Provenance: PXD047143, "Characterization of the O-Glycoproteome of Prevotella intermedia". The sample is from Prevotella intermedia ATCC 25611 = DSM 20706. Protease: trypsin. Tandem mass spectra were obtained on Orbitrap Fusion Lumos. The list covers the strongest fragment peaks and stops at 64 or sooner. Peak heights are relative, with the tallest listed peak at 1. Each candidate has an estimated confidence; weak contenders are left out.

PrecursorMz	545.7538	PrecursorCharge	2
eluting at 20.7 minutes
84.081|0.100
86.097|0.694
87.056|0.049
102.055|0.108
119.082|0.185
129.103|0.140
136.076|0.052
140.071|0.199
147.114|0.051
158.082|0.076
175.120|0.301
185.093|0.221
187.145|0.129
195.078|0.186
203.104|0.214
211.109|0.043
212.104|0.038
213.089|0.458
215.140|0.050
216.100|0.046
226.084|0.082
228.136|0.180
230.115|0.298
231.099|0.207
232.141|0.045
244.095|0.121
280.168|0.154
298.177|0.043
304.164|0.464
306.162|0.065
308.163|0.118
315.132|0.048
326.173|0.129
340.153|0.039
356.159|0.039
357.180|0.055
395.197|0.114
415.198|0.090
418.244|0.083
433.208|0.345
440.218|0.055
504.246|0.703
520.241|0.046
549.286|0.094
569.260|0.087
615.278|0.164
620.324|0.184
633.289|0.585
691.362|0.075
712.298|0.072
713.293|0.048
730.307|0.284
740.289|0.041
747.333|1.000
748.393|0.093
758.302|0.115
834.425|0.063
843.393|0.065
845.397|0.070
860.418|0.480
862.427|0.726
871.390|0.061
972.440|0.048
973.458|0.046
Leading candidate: ETLNEAEER (prob. 0.99)
Mods: none; Elemental formula: C43H71N13O20; Calculated mass: 1089.4938 Da; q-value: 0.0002; Protein match: Ribosome-recycling factor (frr, A0A0H5B560); Protein positions: 6-14; Species: Prevotella intermedia; Order not fixed by the main ion series: E1-T2
Fragment assignments:
84.081|0.100 (unknown)
86.097|0.694 (immonium L/I)
87.056|0.049 (immonium N)
102.055|0.108 (a1)
119.082|0.185 (unknown)
129.103|0.140 (unknown)
136.076|0.052 (unknown)
140.071|0.199 (unknown)
147.114|0.051 (unknown)
158.082|0.076 (unknown)
175.120|0.301 (y1)
185.093|0.221 (unknown)
187.145|0.129 (internal TL-CO)
195.078|0.186 (unknown)
203.104|0.214 (a2)
211.109|0.043 (unknown)
212.104|0.038 (unknown)
213.089|0.458 (b2-H2O)
215.140|0.050 (internal TL)
216.100|0.046 (internal NE-CO)
226.084|0.082 (internal NE-H2O)
228.136|0.180 (internal LN)
230.115|0.298 (unknown)
231.099|0.207 (b2)
232.141|0.045 (unknown)
244.095|0.121 (internal NE)
280.168|0.154 (unknown)
298.177|0.043 (unknown)
304.164|0.464 (y2)
306.162|0.065 (unknown)
308.163|0.118 (unknown)
315.132|0.048 (internal NEA)
326.173|0.129 (b3-H2O)
340.153|0.039 (unknown)
356.159|0.039 (unknown)
357.180|0.055 (internal LNE)
395.197|0.114 (unknown)
415.198|0.090 (y3-H2O)
418.244|0.083 (unknown)
433.208|0.345 (y3)
440.218|0.055 (b4-H2O)
504.246|0.703 (y4)
520.241|0.046 (unknown)
549.286|0.094 (unknown)
569.260|0.087 (b5-H2O)
615.278|0.164 (y5-H2O)
620.324|0.184 (unknown)
633.289|0.585 (y5)
691.362|0.075 (unknown)
712.298|0.072 (unknown)
713.293|0.048 (unknown)
730.307|0.284 (y6-NH3)
740.289|0.041 (unknown)
747.333|1.000 (y6)
748.393|0.093 (unknown)
758.302|0.115 (unknown)
834.425|0.063 (unknown)
843.393|0.065 (y7-NH3)
845.397|0.070 (unknown)
860.418|0.480 (y7)
862.427|0.726 (unknown)
871.390|0.061 (unknown)
972.440|0.048 (unknown)
973.458|0.046 (unknown)
Probably mixed in: TQNGAAMSVGR, 2+, precursor 546.27. Ions: b2 230.115, y2 232.141, y4 418.244, y5 549.286, y6 620.324, y7 691.362, y9 862.427